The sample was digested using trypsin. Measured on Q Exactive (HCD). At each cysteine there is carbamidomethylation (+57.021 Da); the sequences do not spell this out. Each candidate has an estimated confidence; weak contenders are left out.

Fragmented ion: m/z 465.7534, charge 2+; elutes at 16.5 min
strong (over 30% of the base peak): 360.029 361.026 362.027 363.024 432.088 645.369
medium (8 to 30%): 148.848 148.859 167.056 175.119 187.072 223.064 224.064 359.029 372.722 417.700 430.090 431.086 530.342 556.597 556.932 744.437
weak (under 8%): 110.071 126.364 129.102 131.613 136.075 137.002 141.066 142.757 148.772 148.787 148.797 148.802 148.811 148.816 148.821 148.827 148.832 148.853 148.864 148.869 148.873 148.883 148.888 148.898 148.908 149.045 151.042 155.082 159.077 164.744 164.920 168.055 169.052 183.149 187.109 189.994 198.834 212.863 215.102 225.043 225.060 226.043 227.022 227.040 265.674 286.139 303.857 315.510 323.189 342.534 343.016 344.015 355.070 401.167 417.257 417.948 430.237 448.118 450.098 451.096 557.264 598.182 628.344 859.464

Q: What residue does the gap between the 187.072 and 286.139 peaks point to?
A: Difference 99.067, in line with valine (V) (residue mass 99.068).

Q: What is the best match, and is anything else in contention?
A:
1. ADVDLNKR - 98%

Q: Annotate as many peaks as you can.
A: 175.119 y1, 417.257 y3, 530.342 y4, 265.674 y4^2, 645.369 y5, 323.189 y5^2, 744.437 y6, 372.722 y6^2, 859.464 y7, 430.237 y7^2, 187.072 b2, 286.139 b3, 401.167 b4, 628.344 y5-NH3, 159.077 a2

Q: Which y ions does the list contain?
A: y1, y3, y4, y5, y6 and y7.